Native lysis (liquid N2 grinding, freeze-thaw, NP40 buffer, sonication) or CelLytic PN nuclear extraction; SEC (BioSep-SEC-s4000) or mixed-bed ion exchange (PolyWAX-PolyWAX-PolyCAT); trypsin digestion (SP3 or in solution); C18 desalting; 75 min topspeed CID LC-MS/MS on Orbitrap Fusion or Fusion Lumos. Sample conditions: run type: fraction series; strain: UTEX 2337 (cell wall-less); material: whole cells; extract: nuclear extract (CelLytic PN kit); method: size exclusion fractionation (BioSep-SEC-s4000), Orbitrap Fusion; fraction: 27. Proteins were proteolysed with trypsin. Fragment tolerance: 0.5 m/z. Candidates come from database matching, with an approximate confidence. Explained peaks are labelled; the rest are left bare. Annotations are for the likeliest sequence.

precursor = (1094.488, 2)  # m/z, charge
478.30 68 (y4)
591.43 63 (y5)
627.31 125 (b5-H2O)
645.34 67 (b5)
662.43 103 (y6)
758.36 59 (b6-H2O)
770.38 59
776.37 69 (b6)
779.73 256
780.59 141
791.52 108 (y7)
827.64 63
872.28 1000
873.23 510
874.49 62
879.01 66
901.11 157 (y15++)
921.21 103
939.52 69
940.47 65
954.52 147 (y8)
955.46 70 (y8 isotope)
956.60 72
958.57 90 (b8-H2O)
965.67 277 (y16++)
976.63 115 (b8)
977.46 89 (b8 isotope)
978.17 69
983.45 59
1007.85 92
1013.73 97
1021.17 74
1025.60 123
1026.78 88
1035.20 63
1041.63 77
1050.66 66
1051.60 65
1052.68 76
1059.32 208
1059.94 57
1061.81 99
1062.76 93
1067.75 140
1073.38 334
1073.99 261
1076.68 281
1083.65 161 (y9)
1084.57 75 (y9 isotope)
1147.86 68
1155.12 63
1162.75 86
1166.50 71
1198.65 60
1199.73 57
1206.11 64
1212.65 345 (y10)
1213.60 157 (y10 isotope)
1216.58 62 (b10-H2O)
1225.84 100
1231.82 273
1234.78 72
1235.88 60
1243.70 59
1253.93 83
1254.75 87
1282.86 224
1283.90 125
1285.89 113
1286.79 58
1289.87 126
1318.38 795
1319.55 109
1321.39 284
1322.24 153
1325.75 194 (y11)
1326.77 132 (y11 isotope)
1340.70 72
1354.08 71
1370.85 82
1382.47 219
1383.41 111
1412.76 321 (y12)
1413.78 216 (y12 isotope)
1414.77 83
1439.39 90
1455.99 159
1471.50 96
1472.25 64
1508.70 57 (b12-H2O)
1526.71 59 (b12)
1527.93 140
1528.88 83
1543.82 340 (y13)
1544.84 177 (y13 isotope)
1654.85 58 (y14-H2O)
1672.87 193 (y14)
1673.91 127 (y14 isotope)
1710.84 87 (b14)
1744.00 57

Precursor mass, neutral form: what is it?
It comes to 2186.961 Da, via (m/z − 1.00728) × 2.

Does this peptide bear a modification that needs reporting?
No, none to report.

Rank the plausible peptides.
EEEKEMSLEEYEALMAEK
How sure: almost certain, 99%
Alternatives: none

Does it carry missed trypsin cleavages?
The enzyme failed to cut after K4, giving a count of 1.

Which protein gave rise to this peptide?
Hyaluronan/mRNA-binding protein domain-containing protein (CHLRE_09g393358v5, A8J087), residues 192 to 209.

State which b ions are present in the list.
b5, b6, b8, b12 and b14.